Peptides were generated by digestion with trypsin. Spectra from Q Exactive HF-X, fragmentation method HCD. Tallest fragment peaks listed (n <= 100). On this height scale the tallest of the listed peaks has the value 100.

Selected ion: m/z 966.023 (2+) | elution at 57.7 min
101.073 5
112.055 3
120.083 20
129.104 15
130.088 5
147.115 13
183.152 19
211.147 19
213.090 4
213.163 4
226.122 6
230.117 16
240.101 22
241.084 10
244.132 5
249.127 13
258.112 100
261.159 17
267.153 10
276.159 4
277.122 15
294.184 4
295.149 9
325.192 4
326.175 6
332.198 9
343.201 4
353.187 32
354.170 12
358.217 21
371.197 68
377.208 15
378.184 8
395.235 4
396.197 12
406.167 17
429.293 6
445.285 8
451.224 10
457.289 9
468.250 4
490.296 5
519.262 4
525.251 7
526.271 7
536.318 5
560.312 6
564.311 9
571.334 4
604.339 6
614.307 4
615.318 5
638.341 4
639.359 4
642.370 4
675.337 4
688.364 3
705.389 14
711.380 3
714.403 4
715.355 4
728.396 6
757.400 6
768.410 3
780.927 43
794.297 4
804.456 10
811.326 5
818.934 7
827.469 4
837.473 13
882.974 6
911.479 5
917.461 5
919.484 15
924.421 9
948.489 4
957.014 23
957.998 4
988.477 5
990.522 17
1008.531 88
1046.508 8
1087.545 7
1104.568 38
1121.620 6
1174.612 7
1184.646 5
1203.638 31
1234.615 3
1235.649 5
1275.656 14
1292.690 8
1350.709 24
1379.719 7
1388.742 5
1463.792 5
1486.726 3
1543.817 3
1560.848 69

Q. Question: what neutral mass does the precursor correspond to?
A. 1930.031 Da = 2 × (m/z − 1.00728).

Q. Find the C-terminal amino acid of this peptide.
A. Lysine, written K.

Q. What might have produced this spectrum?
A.
- QEIPLFVNADVTNITEK (high, 99%)

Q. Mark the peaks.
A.
mz,ion
258.112,b2
1560.848,y14
371.197,b3
780.927,y14²⁺
1104.568,y10
353.187,b3-H2O
1203.638,y11
1350.709,y12
957.014,precursor-H2O²⁺
240.101,b2-H2O
358.217,PLF internal
120.083,F immonium
211.147,IP internal
183.152,IP-CO internal
990.522,y9
230.117,a2
129.104,y1-H2O
377.208,y3
919.484,y8
705.389,y6
147.115,y1
837.473,y15²⁺
354.170,b3-NH3
804.456,y7
241.084,b2-NH3
451.224,b4-NH3
457.289,PLFV internal
564.311,b5-NH3
1087.545,y10-NH3
604.339,y5
1463.792,y13
130.088,y1-NH3
101.073,a1
490.296,y4
468.250,b4
642.370,PLFVNA internal
571.334,PLFVN internal
343.201,a3
276.159,y2
688.364,y6-NH3
1543.817,y14-NH3
711.380,b6-NH3
Looks chimeric with: FFTFLTKEEIDDLANK (2+, m/z 966.01): y2 261.159, b2 295.149, y3 332.198, b3 396.197, y4 445.285, y5 560.312, y6 675.337, b6 757.400, y9 1046.508, y10 1174.612, y11 1275.656, y12 1388.742, b12 1486.726